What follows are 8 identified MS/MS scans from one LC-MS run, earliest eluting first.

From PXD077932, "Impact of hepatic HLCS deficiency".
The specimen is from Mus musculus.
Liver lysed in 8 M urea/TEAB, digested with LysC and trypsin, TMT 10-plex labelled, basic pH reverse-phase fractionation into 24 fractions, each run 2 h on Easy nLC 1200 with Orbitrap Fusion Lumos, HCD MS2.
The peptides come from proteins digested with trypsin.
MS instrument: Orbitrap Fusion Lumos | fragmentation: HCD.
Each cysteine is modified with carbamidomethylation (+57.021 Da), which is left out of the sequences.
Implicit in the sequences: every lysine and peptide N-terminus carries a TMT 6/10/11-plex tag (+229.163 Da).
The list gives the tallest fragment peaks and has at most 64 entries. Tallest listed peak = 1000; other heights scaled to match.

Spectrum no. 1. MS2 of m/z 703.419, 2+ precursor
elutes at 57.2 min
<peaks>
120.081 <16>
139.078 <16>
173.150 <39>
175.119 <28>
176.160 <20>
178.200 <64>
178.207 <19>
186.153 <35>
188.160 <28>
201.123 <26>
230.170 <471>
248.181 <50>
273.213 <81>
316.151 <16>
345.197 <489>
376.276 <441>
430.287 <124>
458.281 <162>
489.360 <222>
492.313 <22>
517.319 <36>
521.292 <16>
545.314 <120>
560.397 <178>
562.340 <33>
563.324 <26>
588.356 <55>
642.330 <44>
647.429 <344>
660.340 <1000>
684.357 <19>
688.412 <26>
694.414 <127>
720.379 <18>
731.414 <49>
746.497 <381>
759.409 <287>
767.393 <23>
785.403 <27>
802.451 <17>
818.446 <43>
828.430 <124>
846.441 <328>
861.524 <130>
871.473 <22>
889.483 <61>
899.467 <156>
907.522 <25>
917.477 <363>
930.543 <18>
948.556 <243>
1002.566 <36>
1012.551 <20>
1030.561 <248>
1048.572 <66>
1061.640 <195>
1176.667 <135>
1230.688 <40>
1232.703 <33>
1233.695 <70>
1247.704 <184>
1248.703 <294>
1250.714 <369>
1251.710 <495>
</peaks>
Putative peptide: DLSDVSALK
Reliability: 0.99
Competing matches: -
Formula: C56[13C]8H110N12[15N]2O20; Calculated mass: 1404.8230 Da; Taxon: Mus musculus; Measured neutral mass: 1404.823 Da
Labelled peaks:
<peaks>
120.081 <16> [?]
139.078 <16> [?]
173.150 <39> [?]
175.119 <28> [?]
176.160 <20> [?]
178.200 <64> [?]
178.207 <19> [?]
186.153 <35> [?]
188.160 <28> [?]
201.123 <26> [LS internal]
230.170 <471> [tag ion]
248.181 <50> [?]
273.213 <81> [?]
316.151 <16> [LSD internal]
345.197 <489> [b1]
376.276 <441> [y1]
430.287 <124> [a2]
458.281 <162> [b2]
489.360 <222> [y2]
492.313 <22> [?]
517.319 <36> [a3]
521.292 <16> [?]
545.314 <120> [b3]
560.397 <178> [y3]
562.340 <33> [?]
563.324 <26> [?]
588.356 <55> [?]
642.330 <44> [b4-H2O]
647.429 <344> [y4]
660.340 <1000> [b4]
684.357 <19> [?]
688.412 <26> [?]
694.414 <127> [precursor-H2O++]
720.379 <18> [?]
731.414 <49> [a5]
746.497 <381> [y5]
759.409 <287> [b5]
767.393 <23> [?]
785.403 <27> [?]
802.451 <17> [?]
818.446 <43> [a6]
828.430 <124> [b6-H2O]
846.441 <328> [b6]
861.524 <130> [y6]
871.473 <22> [?]
889.483 <61> [a7]
899.467 <156> [b7-H2O]
907.522 <25> [?]
917.477 <363> [b7]
930.543 <18> [y7-H2O]
948.556 <243> [y7]
1002.566 <36> [a8]
1012.551 <20> [b8-H2O]
1030.561 <248> [b8]
1048.572 <66> [?]
1061.640 <195> [y8]
1176.667 <135> [?]
1230.688 <40> [?]
1232.703 <33> [?]
1233.695 <70> [?]
1247.704 <184> [?]
1248.703 <294> [?]
1250.714 <369> [?]
1251.710 <495> [?]
</peaks>

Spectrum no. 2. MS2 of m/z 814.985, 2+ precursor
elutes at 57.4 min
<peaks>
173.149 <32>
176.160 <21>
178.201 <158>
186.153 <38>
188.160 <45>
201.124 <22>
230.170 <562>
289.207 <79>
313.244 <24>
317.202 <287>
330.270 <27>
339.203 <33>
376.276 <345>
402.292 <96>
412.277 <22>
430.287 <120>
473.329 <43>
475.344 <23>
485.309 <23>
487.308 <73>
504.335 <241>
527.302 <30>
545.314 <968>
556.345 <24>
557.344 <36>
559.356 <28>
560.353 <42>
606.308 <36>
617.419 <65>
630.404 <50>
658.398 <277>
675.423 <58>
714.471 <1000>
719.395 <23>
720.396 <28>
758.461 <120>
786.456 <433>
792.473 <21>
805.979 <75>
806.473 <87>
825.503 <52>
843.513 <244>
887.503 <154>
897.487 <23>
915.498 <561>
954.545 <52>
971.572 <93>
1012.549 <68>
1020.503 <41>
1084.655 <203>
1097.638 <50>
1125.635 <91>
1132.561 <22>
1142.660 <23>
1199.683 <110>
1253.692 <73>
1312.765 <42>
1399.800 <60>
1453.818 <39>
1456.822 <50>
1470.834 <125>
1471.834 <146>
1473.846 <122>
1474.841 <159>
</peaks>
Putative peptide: SIDLQEPLQK
Reliability: 0.99
Competing matches: -
Formula: C67[13C]8H127N15[15N]2O22; Calculated mass: 1627.9551 Da; Taxon: Mus musculus; Measured neutral mass: 1627.955 Da
Labelled peaks:
<peaks>
173.149 <32> [?]
176.160 <21> [?]
178.201 <158> [?]
186.153 <38> [?]
188.160 <45> [?]
201.124 <22> [?]
230.170 <562> [tag ion]
289.207 <79> [a1]
313.244 <24> [?]
317.202 <287> [b1]
330.270 <27> [?]
339.203 <33> [PLQ internal]
376.276 <345> [y1]
402.292 <96> [a2]
412.277 <22> [b2-H2O]
430.287 <120> [b2]
473.329 <43> [?]
475.344 <23> [?]
485.309 <23> [?]
487.308 <73> [y2-NH3]
504.335 <241> [y2]
527.302 <30> [b3-H2O]
545.314 <968> [b3]
556.345 <24> [?]
557.344 <36> [?]
559.356 <28> [?]
560.353 <42> [?]
606.308 <36> [?]
617.419 <65> [y3]
630.404 <50> [a4]
658.398 <277> [b4]
675.423 <58> [?]
714.471 <1000> [y4]
719.395 <23> [?]
720.396 <28> [?]
758.461 <120> [a5]
786.456 <433> [b5]
792.473 <21> [?]
805.979 <75> [precursor-H2O++]
806.473 <87> [precursor-NH3++]
825.503 <52> [y5-H2O]
843.513 <244> [y5]
887.503 <154> [a6]
897.487 <23> [b6-H2O]
915.498 <561> [b6]
954.545 <52> [y6-NH3]
971.572 <93> [y6]
1012.549 <68> [b7]
1020.503 <41> [?]
1084.655 <203> [y7]
1097.638 <50> [a8]
1125.635 <91> [b8]
1132.561 <22> [?]
1142.660 <23> [?]
1199.683 <110> [y8]
1253.692 <73> [b9]
1312.765 <42> [y9]
1399.800 <60> [?]
1453.818 <39> [?]
1456.822 <50> [?]
1470.834 <125> [?]
1471.834 <146> [?]
1473.846 <122> [?]
1474.841 <159> [?]
</peaks>

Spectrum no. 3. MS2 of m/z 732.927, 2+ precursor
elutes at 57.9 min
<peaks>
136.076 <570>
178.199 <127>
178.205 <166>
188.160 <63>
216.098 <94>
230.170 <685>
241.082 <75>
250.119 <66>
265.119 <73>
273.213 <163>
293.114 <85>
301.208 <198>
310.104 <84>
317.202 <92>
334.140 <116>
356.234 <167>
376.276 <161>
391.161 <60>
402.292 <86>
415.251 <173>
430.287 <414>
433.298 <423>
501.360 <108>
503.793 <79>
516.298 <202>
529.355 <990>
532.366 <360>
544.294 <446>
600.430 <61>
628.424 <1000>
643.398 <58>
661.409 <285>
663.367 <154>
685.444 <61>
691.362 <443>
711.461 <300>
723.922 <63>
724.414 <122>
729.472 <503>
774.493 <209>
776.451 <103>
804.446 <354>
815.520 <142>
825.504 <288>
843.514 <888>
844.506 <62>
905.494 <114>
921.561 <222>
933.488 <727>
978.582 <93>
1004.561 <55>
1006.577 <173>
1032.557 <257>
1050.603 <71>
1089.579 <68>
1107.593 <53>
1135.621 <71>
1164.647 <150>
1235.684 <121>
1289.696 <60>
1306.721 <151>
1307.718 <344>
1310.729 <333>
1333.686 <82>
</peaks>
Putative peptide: ANEFLEVGK
Reliability: 0.99
Competing matches: -
Formula: C61[13C]8H111N13[15N]2O19; Calculated mass: 1463.8390 Da; Taxon: Mus musculus; Measured neutral mass: 1463.839 Da
Labelled peaks:
<peaks>
136.076 <570> [?]
178.199 <127> [?]
178.205 <166> [?]
188.160 <63> [?]
216.098 <94> [?]
230.170 <685> [tag ion]
241.082 <75> [?]
250.119 <66> [?]
265.119 <73> [?]
273.213 <163> [a1]
293.114 <85> [?]
301.208 <198> [b1]
310.104 <84> [?]
317.202 <92> [?]
334.140 <116> [?]
356.234 <167> [?]
376.276 <161> [y1]
391.161 <60> [NEF internal]
402.292 <86> [?]
415.251 <173> [b2]
430.287 <414> [?]
433.298 <423> [y2]
501.360 <108> [?]
503.793 <79> [?]
516.298 <202> [a3]
529.355 <990> [?]
532.366 <360> [y3]
544.294 <446> [b3]
600.430 <61> [?]
628.424 <1000> [?]
643.398 <58> [y4-H2O]
661.409 <285> [y4]
663.367 <154> [a4]
685.444 <61> [?]
691.362 <443> [b4]
711.461 <300> [?]
723.922 <63> [precursor-H2O++]
724.414 <122> [precursor-NH3++]
729.472 <503> [?]
774.493 <209> [y5]
776.451 <103> [a5]
804.446 <354> [b5]
815.520 <142> [?]
825.504 <288> [?]
843.514 <888> [?]
844.506 <62> [?]
905.494 <114> [a6]
921.561 <222> [y6]
933.488 <727> [b6]
978.582 <93> [?]
1004.561 <55> [a7]
1006.577 <173> [?]
1032.557 <257> [b7]
1050.603 <71> [y7]
1089.579 <68> [b8]
1107.593 <53> [?]
1135.621 <71> [?]
1164.647 <150> [y8]
1235.684 <121> [?]
1289.696 <60> [?]
1306.721 <151> [?]
1307.718 <344> [?]
1310.729 <333> [?]
1333.686 <82> [?]
</peaks>

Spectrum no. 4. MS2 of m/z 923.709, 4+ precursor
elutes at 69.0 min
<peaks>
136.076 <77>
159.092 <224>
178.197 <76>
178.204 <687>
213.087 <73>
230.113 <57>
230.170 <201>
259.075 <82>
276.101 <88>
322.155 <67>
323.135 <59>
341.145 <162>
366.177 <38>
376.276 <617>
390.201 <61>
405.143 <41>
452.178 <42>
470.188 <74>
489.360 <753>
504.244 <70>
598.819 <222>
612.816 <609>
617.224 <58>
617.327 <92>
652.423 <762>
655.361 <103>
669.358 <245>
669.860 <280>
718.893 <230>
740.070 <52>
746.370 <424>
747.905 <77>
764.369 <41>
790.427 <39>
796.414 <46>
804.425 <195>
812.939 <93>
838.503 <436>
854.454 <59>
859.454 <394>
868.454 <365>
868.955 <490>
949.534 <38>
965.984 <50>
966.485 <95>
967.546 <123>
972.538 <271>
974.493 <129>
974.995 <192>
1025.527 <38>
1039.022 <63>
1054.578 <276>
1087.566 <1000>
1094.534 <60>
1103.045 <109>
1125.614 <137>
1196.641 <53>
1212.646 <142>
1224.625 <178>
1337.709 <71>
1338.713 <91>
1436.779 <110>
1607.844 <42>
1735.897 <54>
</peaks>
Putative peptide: CNLEIIDHIVGNQPDQEM(+15.99)QSASEWYLK
Reliability: 0.99
Competing matches: -
Formula: C155[13C]8H253N39[15N]2O52S2; Calculated mass: 3690.8064 Da; Taxon: Mus musculus; Measured neutral mass: 3690.807 Da
Labelled peaks:
<peaks>
136.076 <77> [immonium Y]
159.092 <224> [immonium W]
178.197 <76> [?]
178.204 <687> [?]
213.087 <73> [PD internal]
230.113 <57> [?]
230.170 <201> [tag ion]
259.075 <82> [?]
276.101 <88> [M(+15.99)Q internal]
322.155 <67> [?]
323.135 <59> [?]
341.145 <162> [QPD internal]
366.177 <38> [IDH internal]
376.276 <617> [y1]
390.201 <61> [b1]
405.143 <41> [QEM(+15.99) internal]
452.178 <42> [?]
470.188 <74> [PDQE internal]
489.360 <753> [y2]
504.244 <70> [b2]
598.819 <222> [?]
612.816 <609> [b8++]
617.224 <58> [PDQEM(+15.99) internal]
617.327 <92> [b3]
652.423 <762> [y3]
655.361 <103> [?]
669.358 <245> [b9++]
669.860 <280> [b9++ isotope]
718.893 <230> [b10++]
740.070 <52> [?]
746.370 <424> [b4]
747.905 <77> [?]
764.369 <41> [?]
790.427 <39> [?]
796.414 <46> [?]
804.425 <195> [b12++]
812.939 <93> [?]
838.503 <436> [y4]
854.454 <59> [?]
859.454 <394> [b5]
868.454 <365> [b13++]
868.955 <490> [b13++ isotope]
949.534 <38> [y5-H2O]
965.984 <50> [b15-NH3++]
966.485 <95> [b15-NH3++ isotope]
967.546 <123> [y5]
972.538 <271> [b6]
974.493 <129> [b15++]
974.995 <192> [b15++ isotope]
1025.527 <38> [?]
1039.022 <63> [?]
1054.578 <276> [y6]
1087.566 <1000> [b7]
1094.534 <60> [b17-NH3++]
1103.045 <109> [b17++]
1125.614 <137> [y7]
1196.641 <53> [?]
1212.646 <142> [y8]
1224.625 <178> [b8]
1337.709 <71> [b9]
1338.713 <91> [b9 isotope]
1436.779 <110> [b10]
1607.844 <42> [b12]
1735.897 <54> [b13]
</peaks>

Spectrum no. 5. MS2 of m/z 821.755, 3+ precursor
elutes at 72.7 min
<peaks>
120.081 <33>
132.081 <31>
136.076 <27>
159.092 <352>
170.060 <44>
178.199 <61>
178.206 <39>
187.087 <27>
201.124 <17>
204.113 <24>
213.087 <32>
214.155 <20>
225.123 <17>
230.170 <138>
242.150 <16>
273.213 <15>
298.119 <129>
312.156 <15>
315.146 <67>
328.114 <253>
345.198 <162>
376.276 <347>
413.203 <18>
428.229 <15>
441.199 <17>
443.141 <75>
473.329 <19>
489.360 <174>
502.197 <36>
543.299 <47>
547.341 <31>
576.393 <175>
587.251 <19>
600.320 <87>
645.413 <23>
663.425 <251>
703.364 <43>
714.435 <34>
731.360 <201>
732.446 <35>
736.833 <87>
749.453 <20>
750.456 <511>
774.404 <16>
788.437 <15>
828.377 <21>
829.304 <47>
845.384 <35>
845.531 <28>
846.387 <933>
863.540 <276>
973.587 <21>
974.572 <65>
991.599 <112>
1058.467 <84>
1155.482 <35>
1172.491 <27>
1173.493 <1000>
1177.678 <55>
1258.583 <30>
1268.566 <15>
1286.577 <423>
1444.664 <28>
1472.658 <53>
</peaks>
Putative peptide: DPTGMDPDDIWQLSSSLK
Reliability: 0.99
Competing matches: -
Formula: C102[13C]8H173N23[15N]2O36S; Calculated mass: 2462.2405 Da; Taxon: Mus musculus; Measured neutral mass: 2462.243 Da
Labelled peaks:
<peaks>
120.081 <33> [?]
132.081 <31> [?]
136.076 <27> [?]
159.092 <352> [immonium W]
170.060 <44> [?]
178.199 <61> [?]
178.206 <39> [?]
187.087 <27> [?]
201.124 <17> [LS internal]
204.113 <24> [?]
213.087 <32> [DP internal]
214.155 <20> [QL-CO internal]
225.123 <17> [?]
230.170 <138> [tag ion]
242.150 <16> [QL internal]
273.213 <15> [?]
298.119 <129> [?]
312.156 <15> [?]
315.146 <67> [WQ internal]
328.114 <253> [DPD internal]
345.198 <162> [b1]
376.276 <347> [y1]
413.203 <18> [?]
428.229 <15> [IWQ internal]
441.199 <17> [PDDI internal]
443.141 <75> [DPDD internal]
473.329 <19> [?]
489.360 <174> [y2]
502.197 <36> [PTGMD internal]
543.299 <47> [b3]
547.341 <31> [?]
576.393 <175> [y3]
587.251 <19> [?]
600.320 <87> [b4]
645.413 <23> [y4-H2O]
663.425 <251> [y4]
703.364 <43> [a5]
714.435 <34> [?]
731.360 <201> [b5]
732.446 <35> [y5-H2O]
736.833 <87> [?]
749.453 <20> [?]
750.456 <511> [y5]
774.404 <16> [?]
788.437 <15> [?]
828.377 <21> [b6-H2O]
829.304 <47> [?]
845.384 <35> [?]
845.531 <28> [y6-H2O]
846.387 <933> [b6]
863.540 <276> [y6]
973.587 <21> [y7-H2O]
974.572 <65> [y7-NH3]
991.599 <112> [y7]
1058.467 <84> [b8]
1155.482 <35> [b9-H2O]
1172.491 <27> [?]
1173.493 <1000> [b9]
1177.678 <55> [y8]
1258.583 <30> [a10]
1268.566 <15> [b10-H2O]
1286.577 <423> [b10]
1444.664 <28> [a11]
1472.658 <53> [b11]
</peaks>

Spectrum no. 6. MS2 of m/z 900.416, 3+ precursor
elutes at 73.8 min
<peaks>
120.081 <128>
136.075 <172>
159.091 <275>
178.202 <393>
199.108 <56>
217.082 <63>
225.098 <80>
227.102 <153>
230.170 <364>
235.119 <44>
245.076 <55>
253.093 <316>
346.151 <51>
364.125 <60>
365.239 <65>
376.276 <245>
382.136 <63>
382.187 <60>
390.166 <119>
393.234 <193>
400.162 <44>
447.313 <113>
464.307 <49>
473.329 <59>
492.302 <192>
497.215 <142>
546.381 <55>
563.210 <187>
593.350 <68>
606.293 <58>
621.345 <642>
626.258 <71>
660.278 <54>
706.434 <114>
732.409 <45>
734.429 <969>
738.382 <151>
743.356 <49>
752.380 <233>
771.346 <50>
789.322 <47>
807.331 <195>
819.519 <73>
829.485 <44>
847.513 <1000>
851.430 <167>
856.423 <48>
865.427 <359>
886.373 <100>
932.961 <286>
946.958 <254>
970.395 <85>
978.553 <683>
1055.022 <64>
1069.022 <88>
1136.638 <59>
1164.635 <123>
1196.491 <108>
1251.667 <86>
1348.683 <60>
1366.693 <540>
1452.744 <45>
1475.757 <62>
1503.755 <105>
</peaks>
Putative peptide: YVELLMWSDHPEYPFHDEY
Reliability: 0.99
Competing matches: -
Formula: C125[13C]4H172N25[15N]O36S; Calculated mass: 2698.2253 Da; Taxon: Mus musculus; Measured neutral mass: 2698.226 Da
Labelled peaks:
<peaks>
120.081 <128> [immonium F]
136.075 <172> [immonium Y]
159.091 <275> [immonium W]
178.202 <393> [?]
199.108 <56> [PE-CO internal]
217.082 <63> [DE-CO internal]
225.098 <80> [DH-CO internal]
227.102 <153> [PE internal]
230.170 <364> [tag ion]
235.119 <44> [HP internal]
245.076 <55> [DE internal]
253.093 <316> [DH internal]
346.151 <51> [?]
364.125 <60> [HDE-H2O internal]
365.239 <65> [a1]
376.276 <245> [?]
382.136 <63> [HDE internal]
382.187 <60> [PFH internal]
390.166 <119> [PEY internal]
393.234 <193> [b1]
400.162 <44> [FHD internal]
447.313 <113> [?]
464.307 <49> [a2]
473.329 <59> [?]
492.302 <192> [b2]
497.215 <142> [PFHD internal]
546.381 <55> [?]
563.210 <187> [y4]
593.350 <68> [a3]
606.293 <58> [?]
621.345 <642> [b3]
626.258 <71> [PFHDE internal]
660.278 <54> [?]
706.434 <114> [a4]
732.409 <45> [?]
734.429 <969> [b4]
738.382 <151> [?]
743.356 <49> [?]
752.380 <233> [b10++]
771.346 <50> [PEYPFH internal]
789.322 <47> [y6-H2O]
807.331 <195> [y6]
819.519 <73> [a5]
829.485 <44> [?]
847.513 <1000> [b5]
851.430 <167> [?]
856.423 <48> [b12-H2O++]
865.427 <359> [b12++]
886.373 <100> [?]
932.961 <286> [?]
946.958 <254> [b13++]
970.395 <85> [y7]
978.553 <683> [b6]
1055.022 <64> [?]
1069.022 <88> [b15++]
1136.638 <59> [a7]
1164.635 <123> [b7]
1196.491 <108> [y9]
1251.667 <86> [b8]
1348.683 <60> [b9-H2O]
1366.693 <540> [b9]
1452.744 <45> [?]
1475.757 <62> [a10]
1503.755 <105> [b10]
</peaks>

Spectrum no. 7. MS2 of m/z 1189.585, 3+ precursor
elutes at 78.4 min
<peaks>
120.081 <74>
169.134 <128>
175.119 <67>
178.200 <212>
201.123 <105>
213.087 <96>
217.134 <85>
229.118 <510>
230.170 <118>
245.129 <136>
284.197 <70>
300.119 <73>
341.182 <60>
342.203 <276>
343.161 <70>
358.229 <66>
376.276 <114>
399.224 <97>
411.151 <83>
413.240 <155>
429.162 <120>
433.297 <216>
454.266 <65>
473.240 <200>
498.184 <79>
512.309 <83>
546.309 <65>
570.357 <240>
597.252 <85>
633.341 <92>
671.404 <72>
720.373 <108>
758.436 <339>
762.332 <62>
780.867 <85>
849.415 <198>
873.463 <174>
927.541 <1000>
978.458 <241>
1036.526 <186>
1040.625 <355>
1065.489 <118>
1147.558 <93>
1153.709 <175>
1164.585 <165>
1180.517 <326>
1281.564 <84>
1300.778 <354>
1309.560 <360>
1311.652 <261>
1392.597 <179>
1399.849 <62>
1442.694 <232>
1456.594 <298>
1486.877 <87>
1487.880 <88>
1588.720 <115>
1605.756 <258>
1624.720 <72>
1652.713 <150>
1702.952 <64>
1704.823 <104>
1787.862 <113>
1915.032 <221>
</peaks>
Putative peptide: QTSSSEESDEM(+15.99)PVPDSESVFIIPGSVLLWR
Reliability: 0.99
Competing matches: -
Formula: C153[13C]4H245N36[15N]O55S; Calculated mass: 3565.7337 Da; Taxon: Mus musculus; Measured neutral mass: 3565.733 Da
Labelled peaks:
<peaks>
120.081 <74> [immonium F]
169.134 <128> [?]
175.119 <67> [y1]
178.200 <212> [?]
201.123 <105> [?]
213.087 <96> [PD internal]
217.134 <85> [?]
229.118 <510> [?]
230.170 <118> [tag ion]
245.129 <136> [?]
284.197 <70> [?]
300.119 <73> [PDS internal]
341.182 <60> [PGSV internal]
342.203 <276> [?]
343.161 <70> [?]
358.229 <66> [b1]
376.276 <114> [?]
399.224 <97> [?]
411.151 <83> [?]
413.240 <155> [?]
429.162 <120> [PDSE internal]
433.297 <216> [?]
454.266 <65> [PGSVL internal]
473.240 <200> [?]
498.184 <79> [?]
512.309 <83> [y9-NH3++]
546.309 <65> [b3]
570.357 <240> [?]
597.252 <85> [?]
633.341 <92> [b4]
671.404 <72> [?]
720.373 <108> [b5]
758.436 <339> [?]
762.332 <62> [?]
780.867 <85> [?]
849.415 <198> [b6]
873.463 <174> [?]
927.541 <1000> [y8]
978.458 <241> [b7]
1036.526 <186> [?]
1040.625 <355> [y9]
1065.489 <118> [b8]
1147.558 <93> [?]
1153.709 <175> [y10]
1164.585 <165> [?]
1180.517 <326> [b9]
1281.564 <84> [a10]
1300.778 <354> [y11]
1309.560 <360> [b10]
1311.652 <261> [?]
1392.597 <179> [b11-CH4SO]
1399.849 <62> [y12]
1442.694 <232> [?]
1456.594 <298> [b11]
1486.877 <87> [y13]
1487.880 <88> [y13 isotope]
1588.720 <115> [b13-CH4SO]
1605.756 <258> [?]
1624.720 <72> [a13]
1652.713 <150> [b13]
1702.952 <64> [y15]
1704.823 <104> [?]
1787.862 <113> [?]
1915.032 <221> [y17]
</peaks>

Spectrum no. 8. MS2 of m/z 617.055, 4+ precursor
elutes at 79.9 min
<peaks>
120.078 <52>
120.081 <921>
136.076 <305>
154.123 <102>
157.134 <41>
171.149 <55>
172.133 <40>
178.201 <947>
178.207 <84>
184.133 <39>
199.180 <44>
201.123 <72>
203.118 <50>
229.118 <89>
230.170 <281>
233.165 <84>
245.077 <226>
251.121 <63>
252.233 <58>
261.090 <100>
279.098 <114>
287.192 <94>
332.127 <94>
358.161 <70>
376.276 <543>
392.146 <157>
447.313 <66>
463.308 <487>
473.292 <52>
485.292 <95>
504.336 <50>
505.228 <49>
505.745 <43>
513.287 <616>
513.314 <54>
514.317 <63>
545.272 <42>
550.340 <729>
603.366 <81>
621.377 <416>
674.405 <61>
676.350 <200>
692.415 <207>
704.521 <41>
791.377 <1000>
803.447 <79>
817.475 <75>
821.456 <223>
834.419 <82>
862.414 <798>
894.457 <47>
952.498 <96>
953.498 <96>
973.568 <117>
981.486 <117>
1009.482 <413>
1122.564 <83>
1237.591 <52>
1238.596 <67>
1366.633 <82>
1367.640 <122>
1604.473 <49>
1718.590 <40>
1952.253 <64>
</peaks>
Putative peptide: GPEYDAFLDEFMEAASSK
Reliability: 0.99
Competing matches: -
Formula: C105[13C]8H167N21[15N]2O36S; Calculated mass: 2464.1874 Da; Taxon: Mus musculus; Measured neutral mass: 2464.191 Da
Labelled peaks:
<peaks>
120.078 <52> [?]
120.081 <921> [immonium F]
136.076 <305> [immonium Y]
154.123 <102> [?]
157.134 <41> [?]
171.149 <55> [?]
172.133 <40> [?]
178.201 <947> [?]
178.207 <84> [?]
184.133 <39> [?]
199.180 <44> [?]
201.123 <72> [LD-CO internal]
203.118 <50> [?]
229.118 <89> [LD internal]
230.170 <281> [tag ion]
233.165 <84> [?]
245.077 <226> [DE internal]
251.121 <63> [?]
252.233 <58> [?]
261.090 <100> [ME internal]
279.098 <114> [YD internal]
287.192 <94> [b1]
332.127 <94> [MEA internal]
358.161 <70> [LDE internal]
376.276 <543> [y1]
392.146 <157> [DEF internal]
447.313 <66> [?]
463.308 <487> [y2]
473.292 <52> [?]
485.292 <95> [a3]
504.336 <50> [?]
505.228 <49> [FLDE internal]
505.745 <43> [?]
513.287 <616> [b3]
513.314 <54> [?]
514.317 <63> [?]
545.272 <42> [?]
550.340 <729> [y3]
603.366 <81> [y4-H2O]
621.377 <416> [y4]
674.405 <61> [y5-H2O]
676.350 <200> [b4]
692.415 <207> [y5]
704.521 <41> [?]
791.377 <1000> [b5]
803.447 <79> [y6-H2O]
817.475 <75> [?]
821.456 <223> [y6]
834.419 <82> [a6]
862.414 <798> [b6]
894.457 <47> [?]
952.498 <96> [y7]
953.498 <96> [y7 isotope]
973.568 <117> [?]
981.486 <117> [a7]
1009.482 <413> [b7]
1122.564 <83> [b8]
1237.591 <52> [b9]
1238.596 <67> [b9 isotope]
1366.633 <82> [b10]
1367.640 <122> [b10 isotope]
1604.473 <49> [?]
1718.590 <40> [?]
1952.253 <64> [?]
</peaks>